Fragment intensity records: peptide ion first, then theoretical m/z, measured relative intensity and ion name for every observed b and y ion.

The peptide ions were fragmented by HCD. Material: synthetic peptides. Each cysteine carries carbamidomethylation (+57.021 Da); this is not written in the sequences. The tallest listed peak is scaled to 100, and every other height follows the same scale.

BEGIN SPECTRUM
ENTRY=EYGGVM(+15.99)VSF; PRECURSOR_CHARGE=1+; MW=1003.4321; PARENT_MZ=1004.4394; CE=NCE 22
m/z        norm. int. ion
--------------------------------
407.156    2          b4
499.222    47         y4
506.225    11         b5
598.291    4          y5
653.260    41         b6
655.312    5          y6
712.333    31         y7
752.328    100        b7
839.360    35         b8
875.397    2          y8
END SPECTRUM

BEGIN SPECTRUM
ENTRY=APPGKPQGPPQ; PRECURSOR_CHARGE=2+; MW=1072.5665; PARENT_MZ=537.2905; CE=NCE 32
m/z        norm. int. ion
--------------------------------
147.076    2          y1
169.097    26         b2
244.129    9          y2
323.171    2          b4
341.182    10         y3
398.203    5          y4
453.246    18         y9^2+
501.772    50         y10^2+
623.315    21         y6
733.399    2          b8
751.410    3          y7
808.431    7          y8
830.452    1          b9
905.484    100        y9
1002.537   1          y10
END SPECTRUM

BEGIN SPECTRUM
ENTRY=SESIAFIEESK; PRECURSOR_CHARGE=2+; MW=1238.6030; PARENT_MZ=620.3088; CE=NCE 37
m/z        norm. int. ion
--------------------------------
147.113    10         y1
217.082    100        b2
234.145    40         y2
304.114    43         b3
363.187    24         y3
488.235    1          b5
492.230    44         y4
605.314    34         y5
752.383    41         y6
823.420    69         y7
936.504    10         y8
1023.536   23         y9
END SPECTRUM

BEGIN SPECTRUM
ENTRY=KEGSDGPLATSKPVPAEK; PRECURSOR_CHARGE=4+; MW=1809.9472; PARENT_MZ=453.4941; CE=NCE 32
m/z        norm. int. ion
--------------------------------
147.113    14         y1
222.626    5          y4^2+
258.145    12         b2
276.155    8          y2
287.627    3          b6^2+
315.166    4          b3
320.687    5          y6^2+
336.153    5          b7^2+
347.193    7          y3
384.734    6          y7^2+
402.198    5          b4
413.243    5          y12^3+
428.250    4          y8^2+
444.245    83         y4
478.774    24         y9^2+
514.293    47         y10^2+
517.225    13         b5
543.314    4          y5
570.835    21         y11^2+
574.247    100        b6
619.361    7          y12^2+
640.366    66         y6
647.872    2          y13^2+
671.299    2          b7
768.461    6          y7
784.384    9          b8
855.493    10         y8
956.541    4          y9
1027.578   3          y10
END SPECTRUM

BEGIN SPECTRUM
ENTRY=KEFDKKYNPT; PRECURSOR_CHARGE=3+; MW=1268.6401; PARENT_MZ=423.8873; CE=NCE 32
m/z        norm. int. ion
--------------------------------
120.066    24         y1
217.118    100        y2
258.145    5          b2
331.161    10         y3
388.719    4          b6^2+
405.213    6          b3
470.250    20         b7^2+
494.225    2          y4
520.240    20         b4
527.272    23         b8^2+
571.280    4          y9^2+
622.320    4          y5
648.335    17         b5
776.430    7          b6
865.441    2          y7
939.493    8          b7
END SPECTRUM

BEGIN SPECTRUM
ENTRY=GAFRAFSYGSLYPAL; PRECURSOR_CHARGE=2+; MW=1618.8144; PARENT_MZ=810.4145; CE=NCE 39
m/z        norm. int. ion
--------------------------------
132.102    6          y1
203.139    24         y2
276.134    3          b3
300.192    100        y3
432.235    14         b4
463.255    8          y4
503.272    5          b5
650.341    6          b6
737.373    9          b7
900.436    5          b8
957.458    8          b9
1044.490   29         b10
1157.574   24         b11
1320.637   13         b12
END SPECTRUM